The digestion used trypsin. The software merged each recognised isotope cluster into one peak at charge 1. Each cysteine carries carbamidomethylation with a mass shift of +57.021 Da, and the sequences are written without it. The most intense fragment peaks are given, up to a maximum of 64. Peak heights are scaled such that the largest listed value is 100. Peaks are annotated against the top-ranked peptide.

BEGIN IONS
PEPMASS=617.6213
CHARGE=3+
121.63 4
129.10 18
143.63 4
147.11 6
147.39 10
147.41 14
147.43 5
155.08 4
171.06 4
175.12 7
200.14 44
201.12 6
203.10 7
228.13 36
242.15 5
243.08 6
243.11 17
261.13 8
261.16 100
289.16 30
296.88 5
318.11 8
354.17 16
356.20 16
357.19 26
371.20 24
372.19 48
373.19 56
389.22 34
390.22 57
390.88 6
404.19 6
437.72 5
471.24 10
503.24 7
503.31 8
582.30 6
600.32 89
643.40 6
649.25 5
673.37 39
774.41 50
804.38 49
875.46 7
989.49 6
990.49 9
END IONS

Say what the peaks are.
[(175.12, "y1 +R"), (289.16, "y2 +N"), (404.19, "y3 +D"), (673.37, "y6 +GLV"), (774.41, "y7 +T"), (989.49, "y9 +SQ"), (228.13, "b2 +IN"), (649.25, "b5 +M(ox)NC"), (200.14, "a2")]

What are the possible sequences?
{"INM(ox)NCVNSQTGLVDNR": "secure, 99%"}

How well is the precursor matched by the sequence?
Referenced to the computed m/z of 617.6210, the error is +0.5 ppm.

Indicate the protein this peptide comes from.
SFRICE_000923 (LOC118272320, A0A2H1W1K4, Spodoptera frugiperda), residues 87 to 102; it is shared, with other genes numbering 1.